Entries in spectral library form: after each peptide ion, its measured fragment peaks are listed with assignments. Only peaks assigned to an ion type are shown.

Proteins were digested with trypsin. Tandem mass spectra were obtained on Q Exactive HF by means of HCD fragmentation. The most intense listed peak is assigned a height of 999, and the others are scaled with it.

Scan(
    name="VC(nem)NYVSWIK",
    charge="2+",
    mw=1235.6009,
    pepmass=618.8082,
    mass_to_charge=[86.097,87.056,129.102,130.086,136.075,147.113,159.091,250.119,260.197,263.139,274.118,278.114,300.137,328.132,343.107,377.181,446.276,506.170,533.307,632.381,795.440,909.484,1137.540],
    abundance=[615,171,456,242,357,485,332,99,346,240,289,251,999,424,424,189,278,187,713,333,276,529,315],
    ann=["immonium L/I","immonium N","y1-H2O","y1-NH3","immonium Y","y1","immonium W","internal NY-CO","y2","internal YV","internal SW","internal NY","a2","b2","internal C(nem)N","internal NYV","y3","internal C(nem)NY","y4","y5","y6","y7","y8"]
)
Confidence in the match: high, 99%